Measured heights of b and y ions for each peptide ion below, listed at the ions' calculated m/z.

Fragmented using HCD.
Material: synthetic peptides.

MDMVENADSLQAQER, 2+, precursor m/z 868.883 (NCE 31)
<pre>
(1260.5815 100) "y11"
(247.0747 96) "b2"
(1131.5389 87) "y10"
(378.1152 82) "b3"
(946.4589 75) "y8"
(831.4319 67) "y7"
(1017.4960 54) "y9"
(631.3158 38) "y5"
(503.2572 35) "y4"
(744.3999 24) "y6"
(175.1190 19) "y1"
(1359.6499 17) "y12"
(432.2201 13) "y3"
(477.1836 8) "b4"
(304.1616 7) "y2"
(791.3062 4) "b7"
</pre>

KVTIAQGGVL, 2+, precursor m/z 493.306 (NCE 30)
<pre>
(755.4410 100) "b8"
(132.1019 85) "y1"
(854.5094 72) "b9"
(349.7134 35) "b7 2+"
(442.3024 19) "b4"
(378.2242 17) "b8 2+"
(231.1703 16) "y2"
(321.2027 16) "b6 2+"
(513.3395 15) "b5"
(641.3981 14) "b6"
(544.3090 8) "y6"
(698.4196 8) "b7"
(329.2183 7) "b3"
(473.2718 7) "y5"
(228.1707 5) "b2"
(345.2133 4) "y4"
(288.1918 2) "y3"
(657.3930 2) "y7"
</pre>

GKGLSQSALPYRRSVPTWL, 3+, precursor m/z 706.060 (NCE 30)
<pre>
(966.0285 100) "y17 2+"
(880.9758 44) "y15 2+"
(186.1237 25) "b2"
(937.5178 17) "y16 2+"
(837.4597 11) "y14 2+"
(694.3959 9) "y11 2+"
(773.4304 8) "y13 2+"
(243.1452 5) "b3"
(132.1019 4) "y1"
(356.2292 4) "b4"
(516.2817 4) "y4"
(318.1812 3) "y2"
(729.9144 3) "y12 2+"
(637.8538 2) "y10 2+"
(443.2613 1) "b5"
(899.9998 1) "b17 2+"
(1258.6902 1) "b12"
</pre>

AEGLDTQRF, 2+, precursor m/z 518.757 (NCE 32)
<pre>
(836.4261 100) "y7"
(666.3206 62) "y5"
(201.0870 34) "b2"
(551.2936 30) "y4"
(258.1085 23) "b3"
(779.4046 11) "y6"
(450.2459 7) "y3"
(322.1874 5) "y2"
(166.0863 3) "y1"
(965.4687 3) "y8"
(371.1925 1) "b4"
</pre>

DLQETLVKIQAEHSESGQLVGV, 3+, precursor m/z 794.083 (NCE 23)
<pre>
(1054.0370 100) "b19 2+"
(997.4949 97) "b18 2+"
(175.1077 24) "y2"
(1103.5712 23) "b20 2+"
(274.1761 14) "y3"
(1132.0819 10) "b21 2+"
(788.4149 8) "y8"
(799.4196 6) "b7"
(933.4656 6) "b17 2+"
(118.0863 4) "y1"
(700.3512 4) "b6"
(861.4388 4) "b15 2+"
(357.1768 3) "b3"
(587.2672 3) "b5"
(904.9549 3) "b16 2+"
(229.1183 2) "b2"
(387.2602 2) "y4"
(486.2195 2) "b4"
(1012.5058 1) "y10"
(1076.5659 1) "y20 2+"
</pre>